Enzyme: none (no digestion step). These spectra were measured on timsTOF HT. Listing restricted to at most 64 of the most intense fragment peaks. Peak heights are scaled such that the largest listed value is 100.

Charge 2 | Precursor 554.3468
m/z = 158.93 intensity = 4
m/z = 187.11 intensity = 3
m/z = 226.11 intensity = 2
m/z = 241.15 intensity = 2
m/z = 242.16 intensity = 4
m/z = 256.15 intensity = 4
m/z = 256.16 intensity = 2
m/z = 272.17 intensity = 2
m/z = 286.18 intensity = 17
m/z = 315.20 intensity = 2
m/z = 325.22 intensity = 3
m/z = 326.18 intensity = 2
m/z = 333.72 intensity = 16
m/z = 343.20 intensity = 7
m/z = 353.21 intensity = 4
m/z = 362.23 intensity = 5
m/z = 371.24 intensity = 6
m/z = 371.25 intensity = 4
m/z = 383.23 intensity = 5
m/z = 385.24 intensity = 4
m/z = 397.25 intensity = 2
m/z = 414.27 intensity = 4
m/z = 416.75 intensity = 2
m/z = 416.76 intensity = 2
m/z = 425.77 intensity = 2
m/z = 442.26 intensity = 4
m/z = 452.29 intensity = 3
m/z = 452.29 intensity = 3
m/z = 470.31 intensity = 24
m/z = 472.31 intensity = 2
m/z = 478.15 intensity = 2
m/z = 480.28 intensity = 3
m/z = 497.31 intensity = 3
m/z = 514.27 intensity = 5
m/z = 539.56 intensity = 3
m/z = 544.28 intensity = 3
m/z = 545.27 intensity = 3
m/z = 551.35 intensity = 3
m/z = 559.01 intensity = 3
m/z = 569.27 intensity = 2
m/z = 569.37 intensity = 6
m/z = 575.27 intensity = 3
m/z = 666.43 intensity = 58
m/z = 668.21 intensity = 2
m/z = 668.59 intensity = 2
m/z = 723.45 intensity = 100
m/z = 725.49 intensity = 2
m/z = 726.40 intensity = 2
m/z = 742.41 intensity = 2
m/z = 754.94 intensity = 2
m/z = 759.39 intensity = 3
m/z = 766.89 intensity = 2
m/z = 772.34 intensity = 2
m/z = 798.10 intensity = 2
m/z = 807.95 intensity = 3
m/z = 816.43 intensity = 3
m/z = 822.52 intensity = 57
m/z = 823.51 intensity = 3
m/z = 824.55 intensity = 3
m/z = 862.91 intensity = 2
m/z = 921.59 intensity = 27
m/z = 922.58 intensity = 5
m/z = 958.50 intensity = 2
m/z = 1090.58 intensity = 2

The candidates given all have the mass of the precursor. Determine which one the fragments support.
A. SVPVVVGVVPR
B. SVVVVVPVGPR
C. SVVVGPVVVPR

Choice C (SVVVGPVVVPR). Count of matched b and y ions: 7 for A, 8 for B and 14 for C.

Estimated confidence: 99%
Marked peaks: b2 187.11, internal VVG 256.16, y2 272.17, b3 286.18, y6++ 333.72, y7++ 362.23, y3 371.24, b4 385.24, a5 414.27, b5 442.26, y4 470.31, y5 569.37, y6 666.43, y7 723.45, y8 822.52, y9 921.59